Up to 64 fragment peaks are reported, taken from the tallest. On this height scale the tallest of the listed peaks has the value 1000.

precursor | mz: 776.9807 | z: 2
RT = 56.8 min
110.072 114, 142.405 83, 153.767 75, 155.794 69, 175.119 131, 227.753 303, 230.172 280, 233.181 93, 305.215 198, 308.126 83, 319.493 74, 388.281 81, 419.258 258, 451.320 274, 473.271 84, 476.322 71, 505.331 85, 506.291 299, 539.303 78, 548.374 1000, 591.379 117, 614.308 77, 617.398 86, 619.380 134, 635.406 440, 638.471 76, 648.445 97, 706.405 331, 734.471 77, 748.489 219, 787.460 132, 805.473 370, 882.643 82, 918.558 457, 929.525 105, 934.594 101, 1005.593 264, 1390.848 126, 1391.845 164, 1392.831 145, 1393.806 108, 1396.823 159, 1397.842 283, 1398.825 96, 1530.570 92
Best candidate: (+304.21)-NSLSVLSPK(+304.21) (0.99)
Mods: a TMTpro tag on the N-terminus and a TMTpro tag on K9
Precursor error: -0.8 ppm
Share of listed intensity explained: 58%
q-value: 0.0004
Protein's organism: Homo sapiens
Residues the ladder does not order: none
Assigned peaks: 548.37: y2, 918.56: b6, 635.41: y3, 805.47: b5, 706.41: b4, 506.29: b2, 451.32: y1, 1005.59: b7, 419.26: b1, 748.49: y4, 305.22: cleaved tag, 619.38: b3, 787.46: b5-H2O, 591.38: a3, 934.59: y6, 617.40: y3-H2O

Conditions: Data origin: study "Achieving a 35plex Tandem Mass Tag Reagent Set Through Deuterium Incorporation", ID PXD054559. Biological source: Homo sapiens. The sample: material: cells. Digest: trypsin. The peptide ions were fragmented by HCD.